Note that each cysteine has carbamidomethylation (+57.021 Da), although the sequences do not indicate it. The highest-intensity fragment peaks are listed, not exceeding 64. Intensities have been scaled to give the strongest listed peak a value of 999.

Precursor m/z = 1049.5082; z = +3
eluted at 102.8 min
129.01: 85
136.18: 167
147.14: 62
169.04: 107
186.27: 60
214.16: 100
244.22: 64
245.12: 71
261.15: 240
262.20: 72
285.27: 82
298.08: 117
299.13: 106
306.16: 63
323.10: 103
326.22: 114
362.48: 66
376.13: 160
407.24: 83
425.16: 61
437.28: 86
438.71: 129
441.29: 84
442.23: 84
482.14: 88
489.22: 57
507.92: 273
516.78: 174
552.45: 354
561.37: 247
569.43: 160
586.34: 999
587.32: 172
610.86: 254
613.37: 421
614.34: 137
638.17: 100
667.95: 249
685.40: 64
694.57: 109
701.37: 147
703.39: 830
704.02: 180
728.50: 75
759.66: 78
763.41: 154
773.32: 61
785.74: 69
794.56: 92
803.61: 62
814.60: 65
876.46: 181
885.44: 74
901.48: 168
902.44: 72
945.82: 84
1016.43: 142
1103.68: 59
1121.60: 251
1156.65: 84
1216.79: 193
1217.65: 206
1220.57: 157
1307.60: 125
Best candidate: NAHPM[Oxidation]PVLSSAVNALSAYYQDSLDPLDNK
Assignment confidence: firm
Modified residues: oxidation on M5; Chemical formula: C137H212N36O47S; Calculated mass: 3145.5026 Da; Bonds covered: 18 of 28; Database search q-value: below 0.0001; Protein: Citrate synthase (gltA, A0R417); Residues: 134-162; Taxon: Mycolicibacterium smegmatis
Fragment annotation: 147.14 = y1, 261.15 = y2, 376.13 = y3, 489.22 = y4, 245.12 = y4(2+), 586.34 = y5, 701.37 = y6, 901.48 = y8, 1016.43 = y9, 1307.60 = y11, 186.27 = b2, 323.10 = b3, 763.41 = b7, 876.46 = b8, 438.71 = b8(2+), 1121.60 = b11, 561.37 = b11(2+), 1220.57 = b12, 610.86 = b12(2+), 667.95 = b13(2+), 703.39 = b14(2+), 803.61 = b16(2+), 244.22 = y2-17, 169.04 = b2-17, 306.16 = b3-17, 1103.68 = b11-18, 552.45 = b11-18(2+), 694.57 = b14-18(2+), 794.56 = b16-18(2+), 136.18 = Imm-Y, 587.32 = y5 13C, 902.44 = y8 13C

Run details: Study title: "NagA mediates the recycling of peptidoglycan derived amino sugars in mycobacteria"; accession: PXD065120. The sample under study is from Mycolicibacterium smegmatis. Protease: trypsin. Instrument: Orbitrap Fusion. Fragment masses are of low resolution, good to about 0.5 m/z.